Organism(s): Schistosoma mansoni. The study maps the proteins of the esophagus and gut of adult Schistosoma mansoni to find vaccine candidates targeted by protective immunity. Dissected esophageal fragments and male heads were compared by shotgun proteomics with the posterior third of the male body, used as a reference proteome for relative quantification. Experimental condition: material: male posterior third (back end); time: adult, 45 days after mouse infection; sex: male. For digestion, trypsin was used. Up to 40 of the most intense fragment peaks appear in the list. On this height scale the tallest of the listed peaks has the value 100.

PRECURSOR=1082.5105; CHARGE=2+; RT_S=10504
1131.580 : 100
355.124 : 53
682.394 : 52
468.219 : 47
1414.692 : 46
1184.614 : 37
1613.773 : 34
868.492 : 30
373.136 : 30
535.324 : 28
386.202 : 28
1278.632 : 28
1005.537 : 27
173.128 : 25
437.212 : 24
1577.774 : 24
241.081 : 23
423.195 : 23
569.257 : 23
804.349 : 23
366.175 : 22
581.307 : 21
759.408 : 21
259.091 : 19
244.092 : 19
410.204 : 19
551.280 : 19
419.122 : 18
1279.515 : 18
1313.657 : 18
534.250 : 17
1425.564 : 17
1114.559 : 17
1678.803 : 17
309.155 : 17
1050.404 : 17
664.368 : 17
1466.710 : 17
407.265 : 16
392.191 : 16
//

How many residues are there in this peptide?
Residues: 19.

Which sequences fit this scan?
EENLTYTEGC(+57.02)VSVFGAFLK, 90%

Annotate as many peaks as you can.
b3-H2O 355.124, y6 682.394, y13 1414.692, y11 1184.614, y8 868.492, b3 373.136, y5 535.324, y14 1577.774, b2-H2O 241.081, b5-H2O 569.257, b2 259.091, EN internal 244.092, b11-NH3 1279.515, y12 1313.657, y15 1678.803, y3 407.265